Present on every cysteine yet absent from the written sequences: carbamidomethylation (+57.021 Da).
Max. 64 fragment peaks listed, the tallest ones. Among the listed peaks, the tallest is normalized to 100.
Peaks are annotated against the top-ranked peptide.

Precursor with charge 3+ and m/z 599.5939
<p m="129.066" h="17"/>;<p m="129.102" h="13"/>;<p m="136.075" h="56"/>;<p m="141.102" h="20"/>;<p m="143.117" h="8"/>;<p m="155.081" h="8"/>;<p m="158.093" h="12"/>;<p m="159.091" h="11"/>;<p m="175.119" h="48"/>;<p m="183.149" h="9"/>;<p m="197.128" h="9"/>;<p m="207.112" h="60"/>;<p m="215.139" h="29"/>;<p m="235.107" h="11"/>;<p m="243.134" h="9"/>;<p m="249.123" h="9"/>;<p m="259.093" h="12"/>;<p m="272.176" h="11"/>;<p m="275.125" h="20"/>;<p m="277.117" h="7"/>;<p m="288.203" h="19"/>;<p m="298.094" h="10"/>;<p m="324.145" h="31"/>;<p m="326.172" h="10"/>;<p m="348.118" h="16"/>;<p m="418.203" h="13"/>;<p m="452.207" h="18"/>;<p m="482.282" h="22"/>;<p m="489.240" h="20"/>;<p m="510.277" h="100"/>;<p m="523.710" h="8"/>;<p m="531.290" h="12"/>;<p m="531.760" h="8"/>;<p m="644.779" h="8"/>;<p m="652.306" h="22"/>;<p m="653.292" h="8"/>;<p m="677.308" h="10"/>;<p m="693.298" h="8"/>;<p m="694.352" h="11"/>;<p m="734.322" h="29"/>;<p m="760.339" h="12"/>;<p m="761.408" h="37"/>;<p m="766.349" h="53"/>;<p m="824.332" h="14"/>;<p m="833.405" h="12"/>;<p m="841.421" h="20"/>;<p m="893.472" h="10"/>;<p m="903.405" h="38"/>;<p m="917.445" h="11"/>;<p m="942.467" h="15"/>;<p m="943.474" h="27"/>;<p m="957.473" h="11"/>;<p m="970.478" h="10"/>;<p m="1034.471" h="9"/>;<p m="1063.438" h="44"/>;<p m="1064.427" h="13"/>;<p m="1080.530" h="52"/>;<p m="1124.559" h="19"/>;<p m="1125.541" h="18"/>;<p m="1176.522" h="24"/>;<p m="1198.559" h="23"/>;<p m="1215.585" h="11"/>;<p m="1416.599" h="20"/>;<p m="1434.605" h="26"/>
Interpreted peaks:
m/z 129.066: b2
m/z 136.075: imm. Y
m/z 158.093: y1-NH3
m/z 175.119: y1
m/z 418.203: y3
m/z 452.207: y7(2+)
m/z 489.240: y4
m/z 523.710: y8-NH3(2+)
m/z 652.306: y5
m/z 766.349: y6
m/z 903.405: y7
m/z 1063.438: y8
m/z 1176.522: y9
m/z 1416.599: y11-H2O
m/z 1434.605: y11
Proposed sequence: GASFEELCHNYAQDR
Conf.: 99%
Not ruled out: nothing close
Modifications: only the fixed ones
Molecular formula: C75H109N23O27S
Calculated monoisotopic mass: 1795.7584 Da
Precursor error: +0.8 ppm
Explained intensity: 32%
Organism: Rattus norvegicus

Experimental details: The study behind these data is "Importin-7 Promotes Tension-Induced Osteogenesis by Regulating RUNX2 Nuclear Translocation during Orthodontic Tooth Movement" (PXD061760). Biological source: Rattus norvegicus. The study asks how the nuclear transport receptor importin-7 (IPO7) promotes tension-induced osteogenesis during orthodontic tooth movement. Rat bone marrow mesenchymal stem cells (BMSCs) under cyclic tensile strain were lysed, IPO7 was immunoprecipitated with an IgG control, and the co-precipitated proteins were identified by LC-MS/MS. Conditions of this sample: material: bone marrow mesenchymal stem cells (lysate); pull-down: anti-IPO7 antibody; extract: immunoprecipitate. The proteins were cleaved with trypsin. Mass spectrometer used: Q Exactive. Fragments with a clear isotope pattern were recalculated as singly charged ions.